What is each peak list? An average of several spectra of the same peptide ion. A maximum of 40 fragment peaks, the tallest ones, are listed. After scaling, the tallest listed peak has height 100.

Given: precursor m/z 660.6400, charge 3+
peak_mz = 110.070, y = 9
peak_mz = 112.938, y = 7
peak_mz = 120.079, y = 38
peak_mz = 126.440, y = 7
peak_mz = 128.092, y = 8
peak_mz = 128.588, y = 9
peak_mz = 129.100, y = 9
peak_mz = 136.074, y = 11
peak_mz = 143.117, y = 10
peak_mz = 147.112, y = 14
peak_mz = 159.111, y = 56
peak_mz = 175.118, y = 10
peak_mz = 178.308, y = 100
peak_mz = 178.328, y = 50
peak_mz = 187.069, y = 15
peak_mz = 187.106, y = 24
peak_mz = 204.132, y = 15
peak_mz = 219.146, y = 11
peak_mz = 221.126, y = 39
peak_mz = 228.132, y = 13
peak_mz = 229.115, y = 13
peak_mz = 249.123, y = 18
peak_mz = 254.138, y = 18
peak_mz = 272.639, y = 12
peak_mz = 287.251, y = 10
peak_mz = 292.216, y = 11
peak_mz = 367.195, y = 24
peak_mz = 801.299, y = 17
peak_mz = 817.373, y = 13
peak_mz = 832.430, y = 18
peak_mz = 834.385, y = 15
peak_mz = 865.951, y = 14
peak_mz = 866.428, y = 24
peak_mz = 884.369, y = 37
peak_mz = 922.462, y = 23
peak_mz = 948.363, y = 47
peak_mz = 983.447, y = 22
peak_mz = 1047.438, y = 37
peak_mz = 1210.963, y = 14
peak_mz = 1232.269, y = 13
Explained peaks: y1 147.112, y3 367.195, y7 801.299, y8 948.363, y9 1047.438, b2 187.106, y1-H2O 129.100, y8-CH4SO 884.369, y9-CH4SO 983.447, a2 159.111, imm. F 120.079, imm. Y 136.074
Leading candidate: SVLDSGGFAVVFDM[Oxidation]GDGYK
Confidence: 90%
Modified residues: oxidation on M14
Elemental formula: C88H130N20O30S
Calculated monoisotopic mass: 1978.8982 Da
Share of listed intensity explained: 39%
Backbone bonds with an ion: 6 of 18
Taxon: Escherichia coli

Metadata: Species: Escherichia coli. Fragmentation was done with HCD.